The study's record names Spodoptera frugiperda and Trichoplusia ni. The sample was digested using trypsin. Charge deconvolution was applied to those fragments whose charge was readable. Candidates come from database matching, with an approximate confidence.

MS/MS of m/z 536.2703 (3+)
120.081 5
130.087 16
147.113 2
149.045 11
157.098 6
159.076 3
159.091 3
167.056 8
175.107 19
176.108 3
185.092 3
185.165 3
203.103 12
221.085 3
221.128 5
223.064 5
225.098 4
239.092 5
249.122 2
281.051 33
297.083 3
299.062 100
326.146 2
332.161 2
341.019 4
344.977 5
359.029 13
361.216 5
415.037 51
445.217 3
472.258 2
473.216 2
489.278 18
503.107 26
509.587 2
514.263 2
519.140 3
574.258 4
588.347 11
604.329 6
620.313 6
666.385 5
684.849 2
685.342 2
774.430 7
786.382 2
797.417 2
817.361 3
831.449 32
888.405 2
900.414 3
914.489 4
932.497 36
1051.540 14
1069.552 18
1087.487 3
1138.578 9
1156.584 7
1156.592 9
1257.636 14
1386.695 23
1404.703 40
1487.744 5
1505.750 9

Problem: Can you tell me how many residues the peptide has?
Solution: It contains 14 residues.

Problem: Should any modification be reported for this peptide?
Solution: No reportable modification.

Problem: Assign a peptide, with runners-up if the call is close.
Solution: TTFTSHTGWVQSVR, confident

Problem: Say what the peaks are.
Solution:
1404.703  y12
932.497  y8
831.449  y7
1386.695  y12-H2O
175.107  a2
1069.552  y9
489.278  y4
1257.636  y11
1051.540  y9-H2O
203.103  b2
588.347  y5
1138.578  y10-H2O
1505.750  y13
774.430  y6
1156.584  y10
620.313  y11-H2O++
361.216  y3
120.081  imm(F)
221.128  internal-TF-CO
1487.744  y13-H2O
225.098  internal-SH
914.489  y8-H2O
185.092  b2-H2O
159.091  imm(W)
176.108  a2 M+1
159.076  internal-TG
332.161  b3-H2O
326.146  internal-TSH
249.122  internal-TF
473.216  internal-FTSH

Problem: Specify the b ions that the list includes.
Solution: b2.

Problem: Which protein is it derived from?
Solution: Ribosome biogenesis protein WDR12 homolog (LOC118269166, A0A9R0D4N2, Spodoptera frugiperda), residues 335 to 348; number of other genes with the same peptide: 2.

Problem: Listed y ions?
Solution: y3, y4, y5, y6, y7, y8, y9, y10, y11, y12 and y13.